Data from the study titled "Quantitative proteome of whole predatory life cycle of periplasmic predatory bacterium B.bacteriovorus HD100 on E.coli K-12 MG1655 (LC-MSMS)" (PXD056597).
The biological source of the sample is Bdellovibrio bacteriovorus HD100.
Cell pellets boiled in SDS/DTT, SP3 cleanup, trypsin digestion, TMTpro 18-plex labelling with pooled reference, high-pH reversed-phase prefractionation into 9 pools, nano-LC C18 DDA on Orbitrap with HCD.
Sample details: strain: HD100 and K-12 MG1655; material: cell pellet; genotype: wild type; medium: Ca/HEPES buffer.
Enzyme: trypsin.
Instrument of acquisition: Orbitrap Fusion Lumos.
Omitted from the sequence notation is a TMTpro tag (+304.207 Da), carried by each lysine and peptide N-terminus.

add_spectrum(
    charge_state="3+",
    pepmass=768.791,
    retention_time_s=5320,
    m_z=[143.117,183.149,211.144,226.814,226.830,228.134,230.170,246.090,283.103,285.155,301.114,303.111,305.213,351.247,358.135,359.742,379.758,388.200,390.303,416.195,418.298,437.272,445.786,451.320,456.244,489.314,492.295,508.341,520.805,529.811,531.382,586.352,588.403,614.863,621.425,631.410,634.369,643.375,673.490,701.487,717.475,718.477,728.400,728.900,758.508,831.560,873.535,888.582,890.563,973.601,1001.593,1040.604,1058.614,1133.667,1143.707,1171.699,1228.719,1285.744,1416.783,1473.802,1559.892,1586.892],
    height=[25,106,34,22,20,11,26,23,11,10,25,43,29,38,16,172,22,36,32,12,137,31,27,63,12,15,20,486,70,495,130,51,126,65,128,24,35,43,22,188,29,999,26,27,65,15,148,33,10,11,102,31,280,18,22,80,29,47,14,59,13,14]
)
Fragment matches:
mz,ion
451.320,y1
508.341,y2
621.425,y3
718.477,y4
359.742,y4^2
831.560,y5
888.582,y6
1133.667,y9
418.298,b1
531.382,b2
588.403,b3
701.487,b4
758.508,b5
873.535,b6
1001.593,b7
1058.614,b8
1171.699,b9
1228.719,b10
1285.744,b11
1416.783,b12
1473.802,b13
1586.892,b14
1040.604,b8-H2O
390.303,a1
673.490,a4
973.601,a7
1143.707,a9
183.149,internal-IP-CO
211.144,internal-IP
228.134,internal-GLG
246.090,internal-GGM
285.155,internal-GIGG
301.114,internal-GDQ
303.111,internal-GGMG
358.135,internal-GDQG
305.213,cleaved tag
Peptide call: ILGLGDQGIGGMGIPIGK (99%)
Chemical formula: C91[13C]14H180N22[15N]4O28S | Monoisotopic mass: 2303.3532 Da | Matched intensity: 76% | Protein match: NAD-dependent malic enzyme (maeA, Q6MJE4) | Residues: 158-175 | Residues whose order the peaks leave open: none